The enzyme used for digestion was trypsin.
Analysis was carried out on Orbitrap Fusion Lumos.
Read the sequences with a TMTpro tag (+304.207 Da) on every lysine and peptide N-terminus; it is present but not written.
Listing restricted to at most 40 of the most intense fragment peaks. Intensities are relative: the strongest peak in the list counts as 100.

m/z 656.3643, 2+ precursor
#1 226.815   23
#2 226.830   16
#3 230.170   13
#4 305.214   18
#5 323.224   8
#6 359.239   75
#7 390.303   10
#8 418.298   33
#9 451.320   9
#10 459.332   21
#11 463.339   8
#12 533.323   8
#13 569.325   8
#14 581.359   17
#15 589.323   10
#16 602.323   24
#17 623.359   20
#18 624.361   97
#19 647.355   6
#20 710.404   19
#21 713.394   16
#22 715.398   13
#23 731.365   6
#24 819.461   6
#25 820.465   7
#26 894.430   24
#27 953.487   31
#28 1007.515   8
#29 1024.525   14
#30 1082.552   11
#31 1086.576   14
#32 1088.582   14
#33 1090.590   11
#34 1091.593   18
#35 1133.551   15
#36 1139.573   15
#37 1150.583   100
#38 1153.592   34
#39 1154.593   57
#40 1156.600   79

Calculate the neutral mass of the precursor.
By the relation M = (m/z − 1.00728) × 2, M is 1310.714 Da.

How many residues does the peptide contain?
It has 8 residues.

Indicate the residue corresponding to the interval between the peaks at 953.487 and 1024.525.
It works out to 71.038, which fits alanine (A) (residue mass 71.037).

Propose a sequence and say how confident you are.
LYEQDALR
Estimated confidence: near certain

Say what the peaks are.
- y3, 359.239
- y5, 602.323
- y6, 731.365
- y7, 894.430
- b1, 418.298
- b2, 581.359
- b3, 710.404
- b5, 953.487
- b6, 1024.525
- a1, 390.303
- prec-H2O²⁺, 647.355
- cleaved tag, 305.214